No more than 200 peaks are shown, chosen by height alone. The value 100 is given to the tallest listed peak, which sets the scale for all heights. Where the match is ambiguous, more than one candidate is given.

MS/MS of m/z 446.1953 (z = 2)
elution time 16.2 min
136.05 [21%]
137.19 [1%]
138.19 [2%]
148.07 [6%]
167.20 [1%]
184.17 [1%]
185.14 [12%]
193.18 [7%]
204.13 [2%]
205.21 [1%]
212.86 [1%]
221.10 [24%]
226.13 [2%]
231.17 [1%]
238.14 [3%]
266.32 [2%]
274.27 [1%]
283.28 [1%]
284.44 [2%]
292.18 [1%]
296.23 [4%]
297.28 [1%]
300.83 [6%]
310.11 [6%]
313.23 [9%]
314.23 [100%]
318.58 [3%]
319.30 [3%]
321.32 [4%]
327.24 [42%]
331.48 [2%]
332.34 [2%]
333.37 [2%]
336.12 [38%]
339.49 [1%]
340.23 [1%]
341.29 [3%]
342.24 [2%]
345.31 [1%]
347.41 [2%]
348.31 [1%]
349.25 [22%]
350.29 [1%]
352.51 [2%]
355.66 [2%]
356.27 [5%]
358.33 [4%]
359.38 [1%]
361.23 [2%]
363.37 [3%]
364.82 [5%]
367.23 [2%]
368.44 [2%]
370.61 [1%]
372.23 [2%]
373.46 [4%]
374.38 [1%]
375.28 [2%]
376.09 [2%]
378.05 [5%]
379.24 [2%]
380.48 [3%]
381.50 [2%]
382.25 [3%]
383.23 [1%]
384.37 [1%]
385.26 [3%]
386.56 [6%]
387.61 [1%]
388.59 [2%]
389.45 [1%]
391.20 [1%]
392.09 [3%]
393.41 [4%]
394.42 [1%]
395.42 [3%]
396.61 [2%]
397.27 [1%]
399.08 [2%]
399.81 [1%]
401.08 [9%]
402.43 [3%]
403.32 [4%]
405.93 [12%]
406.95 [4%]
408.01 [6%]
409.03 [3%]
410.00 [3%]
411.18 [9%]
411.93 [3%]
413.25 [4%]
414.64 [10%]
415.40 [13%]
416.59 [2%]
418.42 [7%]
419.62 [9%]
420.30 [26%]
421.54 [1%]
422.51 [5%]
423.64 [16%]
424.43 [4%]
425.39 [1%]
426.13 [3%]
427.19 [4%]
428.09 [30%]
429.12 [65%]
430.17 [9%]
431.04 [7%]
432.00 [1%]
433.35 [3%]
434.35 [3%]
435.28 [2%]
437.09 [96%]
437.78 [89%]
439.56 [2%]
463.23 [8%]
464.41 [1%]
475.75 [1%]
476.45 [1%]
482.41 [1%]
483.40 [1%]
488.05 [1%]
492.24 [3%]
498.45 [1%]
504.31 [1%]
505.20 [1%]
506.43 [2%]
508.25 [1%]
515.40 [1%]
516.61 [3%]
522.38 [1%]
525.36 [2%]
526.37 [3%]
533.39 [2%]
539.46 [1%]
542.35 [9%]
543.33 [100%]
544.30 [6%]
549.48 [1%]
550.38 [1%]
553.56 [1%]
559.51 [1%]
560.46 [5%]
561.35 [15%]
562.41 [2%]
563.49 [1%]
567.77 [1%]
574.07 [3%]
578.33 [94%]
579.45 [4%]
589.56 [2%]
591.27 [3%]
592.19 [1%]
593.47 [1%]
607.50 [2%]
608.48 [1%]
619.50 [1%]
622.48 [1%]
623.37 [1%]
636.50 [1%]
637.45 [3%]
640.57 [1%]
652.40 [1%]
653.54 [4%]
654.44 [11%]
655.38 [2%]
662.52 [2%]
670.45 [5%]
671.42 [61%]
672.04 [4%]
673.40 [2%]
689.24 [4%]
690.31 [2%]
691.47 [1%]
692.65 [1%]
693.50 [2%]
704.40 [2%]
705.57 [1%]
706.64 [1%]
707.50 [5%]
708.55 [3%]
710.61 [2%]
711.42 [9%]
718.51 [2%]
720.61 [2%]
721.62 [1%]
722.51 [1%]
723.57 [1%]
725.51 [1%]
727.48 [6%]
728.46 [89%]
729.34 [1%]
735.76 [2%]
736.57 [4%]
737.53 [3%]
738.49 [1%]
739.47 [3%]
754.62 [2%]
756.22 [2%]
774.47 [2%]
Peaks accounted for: 185.14: y1 +R(+10.01); 314.23: y2 +E; 429.12: y3 +D; 543.33: y4 +N; 671.42: y5 +Q; 336.12: y5 2+; 728.46: y6 +G; 221.10: b2 +YG; 349.25: b3 +Q; 463.23: b4 +N; 578.33: b5 +D; 296.23: y2-H2O; 411.18: y3-H2O; 525.36: y4-H2O; 654.44: y5-NH3; 711.42: y6-NH3; 561.35: b5-NH3; 193.18: a2; 437.09: prec-H2O 2+; 350.29: b3 M+1; 430.17: y3 M+1; 464.41: b4 M+1; 544.30: y4 M+1; 562.41: b5-NH3 M+1; 579.45: b5 M+1; 655.38: y5-NH3 M+1; 729.34: y6 M+1
Possible sequences:
1. YGQNDER(+10.01) - firm
Molecular formula: C29[13C]6H52N8[15N]4O15
Precursor mass error: +0.3 ppm
Backbone bonds with an ion: 6 of 6
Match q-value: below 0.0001
Protein: Small ribosomal subunit protein uS8 (rpsH, A6QJ78)
Location: 66-72
Protein's organism: Staphylococcus aureus
Precursor neutral mass: 890.376 Da
Stretches of unproven order: none

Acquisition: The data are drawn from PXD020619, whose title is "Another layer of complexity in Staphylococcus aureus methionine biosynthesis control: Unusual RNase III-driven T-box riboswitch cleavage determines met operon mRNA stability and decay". organism=Staphylococcus aureus subsp. aureus str. Newman. Proteolysis: trypsin. Fragmentation was done with CID. Low-resolution MS/MS; allow 0.5 m/z on fragment masses.